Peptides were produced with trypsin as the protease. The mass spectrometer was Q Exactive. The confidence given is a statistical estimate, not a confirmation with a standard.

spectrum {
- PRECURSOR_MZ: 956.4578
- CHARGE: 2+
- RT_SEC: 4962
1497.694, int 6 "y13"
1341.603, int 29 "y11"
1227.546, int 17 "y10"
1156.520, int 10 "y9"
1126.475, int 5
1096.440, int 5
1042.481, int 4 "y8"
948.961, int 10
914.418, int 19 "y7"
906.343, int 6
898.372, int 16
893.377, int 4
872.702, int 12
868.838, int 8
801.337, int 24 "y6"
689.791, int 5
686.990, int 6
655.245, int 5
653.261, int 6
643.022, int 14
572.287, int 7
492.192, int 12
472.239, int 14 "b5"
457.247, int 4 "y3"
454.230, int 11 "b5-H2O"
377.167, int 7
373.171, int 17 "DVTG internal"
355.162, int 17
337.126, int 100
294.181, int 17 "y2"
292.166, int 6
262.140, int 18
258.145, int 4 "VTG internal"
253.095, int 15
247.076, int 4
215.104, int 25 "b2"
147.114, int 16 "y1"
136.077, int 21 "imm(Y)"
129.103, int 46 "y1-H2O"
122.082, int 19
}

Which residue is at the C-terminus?
That is lysine (K).

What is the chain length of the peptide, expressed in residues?
A total of 17 residues.

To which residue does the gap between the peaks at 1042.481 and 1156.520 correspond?
Between the peaks lies a gap of 114.039, matching asparagine (N), for which the residue mass is 114.043.

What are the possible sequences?
VDVTGVNANQINDDYFK
Confidence: high